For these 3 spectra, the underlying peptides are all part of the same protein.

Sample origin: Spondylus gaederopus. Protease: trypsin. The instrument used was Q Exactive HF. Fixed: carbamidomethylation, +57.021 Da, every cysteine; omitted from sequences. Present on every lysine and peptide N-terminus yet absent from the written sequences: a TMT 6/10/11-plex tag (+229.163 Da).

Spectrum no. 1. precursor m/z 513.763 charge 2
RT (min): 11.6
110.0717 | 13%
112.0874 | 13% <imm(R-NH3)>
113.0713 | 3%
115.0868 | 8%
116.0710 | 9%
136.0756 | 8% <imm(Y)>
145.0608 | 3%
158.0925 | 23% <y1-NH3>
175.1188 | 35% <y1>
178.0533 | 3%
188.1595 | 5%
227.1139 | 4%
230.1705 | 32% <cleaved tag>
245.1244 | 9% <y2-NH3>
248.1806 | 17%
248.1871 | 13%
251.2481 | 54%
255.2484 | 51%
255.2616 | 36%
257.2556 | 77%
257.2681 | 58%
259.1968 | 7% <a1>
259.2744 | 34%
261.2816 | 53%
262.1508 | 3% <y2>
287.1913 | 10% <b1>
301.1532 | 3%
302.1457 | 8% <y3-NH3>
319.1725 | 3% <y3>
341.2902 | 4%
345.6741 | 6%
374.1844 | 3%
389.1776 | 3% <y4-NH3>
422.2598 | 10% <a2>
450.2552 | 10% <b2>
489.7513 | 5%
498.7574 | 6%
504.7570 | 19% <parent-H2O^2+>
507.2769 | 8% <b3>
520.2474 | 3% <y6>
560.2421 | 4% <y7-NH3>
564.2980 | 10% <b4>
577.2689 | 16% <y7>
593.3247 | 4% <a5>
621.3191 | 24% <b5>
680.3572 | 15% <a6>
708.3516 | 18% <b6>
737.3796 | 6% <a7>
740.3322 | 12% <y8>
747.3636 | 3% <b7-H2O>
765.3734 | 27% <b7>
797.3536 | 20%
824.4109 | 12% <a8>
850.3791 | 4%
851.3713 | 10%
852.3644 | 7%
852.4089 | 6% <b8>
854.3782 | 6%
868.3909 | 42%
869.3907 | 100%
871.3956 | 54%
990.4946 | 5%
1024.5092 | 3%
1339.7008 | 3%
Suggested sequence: GYGGGSGSR [confident, 99%]

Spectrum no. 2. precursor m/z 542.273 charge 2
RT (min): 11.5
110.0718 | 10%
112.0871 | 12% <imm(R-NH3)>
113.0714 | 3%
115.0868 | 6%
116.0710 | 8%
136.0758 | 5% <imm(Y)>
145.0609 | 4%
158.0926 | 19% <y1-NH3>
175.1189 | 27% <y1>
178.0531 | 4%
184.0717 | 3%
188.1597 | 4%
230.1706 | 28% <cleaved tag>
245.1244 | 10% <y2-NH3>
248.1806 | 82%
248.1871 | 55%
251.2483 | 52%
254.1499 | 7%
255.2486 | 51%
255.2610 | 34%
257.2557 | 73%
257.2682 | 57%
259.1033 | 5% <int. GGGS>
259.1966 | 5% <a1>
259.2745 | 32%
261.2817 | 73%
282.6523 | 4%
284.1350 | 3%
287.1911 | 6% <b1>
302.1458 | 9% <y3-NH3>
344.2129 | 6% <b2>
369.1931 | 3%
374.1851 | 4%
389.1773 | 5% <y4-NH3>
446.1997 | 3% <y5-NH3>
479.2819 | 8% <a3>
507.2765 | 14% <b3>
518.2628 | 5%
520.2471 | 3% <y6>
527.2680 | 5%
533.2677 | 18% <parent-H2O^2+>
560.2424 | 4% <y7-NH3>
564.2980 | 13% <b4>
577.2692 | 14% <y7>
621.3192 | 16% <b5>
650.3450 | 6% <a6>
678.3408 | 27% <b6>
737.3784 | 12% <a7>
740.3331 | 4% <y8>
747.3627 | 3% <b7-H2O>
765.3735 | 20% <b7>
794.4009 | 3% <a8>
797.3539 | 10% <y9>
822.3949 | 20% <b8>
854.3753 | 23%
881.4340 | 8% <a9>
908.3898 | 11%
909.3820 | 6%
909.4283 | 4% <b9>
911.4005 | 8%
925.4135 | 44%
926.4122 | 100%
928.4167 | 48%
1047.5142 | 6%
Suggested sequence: GGYGGGSGSR [confident, 99%]

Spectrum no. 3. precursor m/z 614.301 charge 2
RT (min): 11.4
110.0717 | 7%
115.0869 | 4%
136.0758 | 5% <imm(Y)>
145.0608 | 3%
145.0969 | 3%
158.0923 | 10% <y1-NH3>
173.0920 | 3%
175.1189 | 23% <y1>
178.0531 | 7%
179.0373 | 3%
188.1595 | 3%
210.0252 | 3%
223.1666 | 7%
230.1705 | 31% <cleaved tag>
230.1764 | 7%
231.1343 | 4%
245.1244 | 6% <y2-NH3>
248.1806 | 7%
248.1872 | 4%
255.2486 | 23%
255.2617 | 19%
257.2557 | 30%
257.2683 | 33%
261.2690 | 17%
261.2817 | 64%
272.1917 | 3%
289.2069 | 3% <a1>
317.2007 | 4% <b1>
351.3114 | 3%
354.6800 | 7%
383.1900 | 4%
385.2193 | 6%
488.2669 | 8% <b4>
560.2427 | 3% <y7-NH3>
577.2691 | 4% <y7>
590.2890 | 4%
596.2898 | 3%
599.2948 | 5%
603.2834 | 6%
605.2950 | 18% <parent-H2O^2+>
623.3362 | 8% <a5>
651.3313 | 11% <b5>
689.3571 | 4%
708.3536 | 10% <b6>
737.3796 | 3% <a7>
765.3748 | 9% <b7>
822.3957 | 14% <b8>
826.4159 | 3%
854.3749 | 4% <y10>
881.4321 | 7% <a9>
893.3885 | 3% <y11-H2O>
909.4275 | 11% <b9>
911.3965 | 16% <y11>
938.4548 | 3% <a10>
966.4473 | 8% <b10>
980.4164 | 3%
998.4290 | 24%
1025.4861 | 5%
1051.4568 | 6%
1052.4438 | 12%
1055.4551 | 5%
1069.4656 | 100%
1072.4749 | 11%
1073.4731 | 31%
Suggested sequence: SGGGYGGGSGSR [confident, 99%]

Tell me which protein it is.
Keratin, type I cytoskeletal 9 (KRT9, P35527, Homo sapiens).

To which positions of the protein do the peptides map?
SGGGYGGGSGSR (502-513), GGYGGGSGSR (504-513), GYGGGSGSR (505-513).

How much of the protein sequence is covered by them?
Sequence coverage is 2% (12 of 623 residues).